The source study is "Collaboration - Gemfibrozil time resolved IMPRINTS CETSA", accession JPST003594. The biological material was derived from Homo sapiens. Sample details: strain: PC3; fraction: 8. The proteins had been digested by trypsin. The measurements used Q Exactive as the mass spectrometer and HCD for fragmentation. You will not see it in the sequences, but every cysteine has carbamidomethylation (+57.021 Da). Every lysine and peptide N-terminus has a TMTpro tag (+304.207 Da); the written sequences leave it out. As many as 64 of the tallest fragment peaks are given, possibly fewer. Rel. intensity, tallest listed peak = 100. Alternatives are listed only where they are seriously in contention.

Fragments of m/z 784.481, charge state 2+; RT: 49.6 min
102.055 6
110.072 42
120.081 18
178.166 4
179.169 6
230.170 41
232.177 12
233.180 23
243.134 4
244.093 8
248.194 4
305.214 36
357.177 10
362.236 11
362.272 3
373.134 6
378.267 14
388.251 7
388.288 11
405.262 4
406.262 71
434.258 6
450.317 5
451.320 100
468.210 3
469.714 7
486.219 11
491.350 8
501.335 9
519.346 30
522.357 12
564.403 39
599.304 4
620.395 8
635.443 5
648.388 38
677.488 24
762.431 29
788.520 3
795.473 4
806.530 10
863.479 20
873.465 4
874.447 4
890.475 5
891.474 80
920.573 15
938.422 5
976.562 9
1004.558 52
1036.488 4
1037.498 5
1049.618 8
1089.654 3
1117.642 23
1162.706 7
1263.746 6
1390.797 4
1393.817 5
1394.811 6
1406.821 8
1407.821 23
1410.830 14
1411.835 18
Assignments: 451.320 y1 | 891.474 b5 | 406.262 b1 | 1004.558 b6 | 564.403 y2 | 648.388 b3 | 305.214 whole tag | 519.346 b2 | 762.431 b4 | 677.488 y3 | 1117.642 b7 | 863.479 a5 | 920.573 y5 | 378.267 a1 | 486.219 int(IENE) | 357.177 int(IEN) | 806.530 y4 | 501.335 b2-H2O | 976.562 a6 | 1049.618 y6 | 491.350 a2 | 244.093 int(EN) | 620.395 a3 | 1162.706 y7 | 102.055 immonium E | 373.134 int(ENE) | 874.447 b5-NH3 | 243.134 int(IE) | 873.465 b5-H2O | 1089.654 a7 | 788.520 y4-H2O
Match: TIENELIK
P(correct): 0.99
Modifications: only the fixed ones
Calculated mass: 1566.9478 Da
Explained intensity: 67%
Protein: Mesencephalic astrocyte-derived neurotrophic factor (MANF, P55145)
Neutral mass: 1566.947 Da